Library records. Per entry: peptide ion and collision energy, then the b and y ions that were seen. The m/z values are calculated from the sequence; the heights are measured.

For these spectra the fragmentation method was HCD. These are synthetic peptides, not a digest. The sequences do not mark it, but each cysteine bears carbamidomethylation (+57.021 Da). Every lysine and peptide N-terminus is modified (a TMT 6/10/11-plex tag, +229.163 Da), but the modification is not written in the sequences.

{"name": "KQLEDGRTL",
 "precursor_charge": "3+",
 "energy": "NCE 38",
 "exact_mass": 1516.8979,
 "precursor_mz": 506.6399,
 "Mz": [132.1019, 233.1496, 294.2177, 358.2470, 414.7890, 446.2722, 479.3103, 536.8238, 561.2991, 565.3345, 690.3417, 803.4258, 931.4843],
 "y": [14, 18, 18, 21, 14, 100, 25, 96, 14, 21, 11, 7, 7],
 "assignment": ["y(1)", "y(2)", "b(1)(2+)", "b(2)(2+)", "b(3)(2+)", "y(4)", "b(4)(2+)", "b(5)(2+)", "y(5)", "b(6)(2+)", "y(6)", "y(7)", "y(8)"]}

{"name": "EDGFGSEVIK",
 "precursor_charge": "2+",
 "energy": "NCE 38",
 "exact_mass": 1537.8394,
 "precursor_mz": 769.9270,
 "Mz": [359.2128, 376.2757, 474.2397, 489.3598, 531.2612, 588.4282, 678.3297, 717.4708, 735.3511, 804.5028, 822.3831, 861.5243, 951.4257, 1008.5927, 1050.4941, 1065.6141, 1163.5781, 1180.6411],
 "y": [39, 100, 97, 46, 22, 23, 17, 8, 14, 7, 14, 17, 45, 5, 29, 25, 15, 10],
 "assignment": ["b(1)", "y(1)", "b(2)", "y(2)", "b(3)", "y(3)", "b(4)", "y(4)", "b(5)", "y(5)", "b(6)", "y(6)", "b(7)", "y(7)", "b(8)", "y(8)", "b(9)", "y(9)"]}

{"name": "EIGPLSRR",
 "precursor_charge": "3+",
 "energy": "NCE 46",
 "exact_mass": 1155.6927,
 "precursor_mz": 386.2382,
 "Mz": [166.1137, 175.1190, 209.6297, 314.6981, 331.2201, 343.2088, 359.2128, 399.7509, 418.2521, 472.2969, 529.3184, 531.3362, 626.3711, 685.4104],
 "y": [1, 100, 2, 5, 46, 5, 97, 3, 3, 31, 47, 2, 3, 2],
 "assignment": ["y(2)(2+)", "y(1)", "y(3)(2+)", "y(5)(2+)", "y(2)", "y(6)(2+)", "b(1)", "y(7)(2+)", "y(3)", "b(2)", "b(3)", "y(4)", "b(4)", "y(6)"]}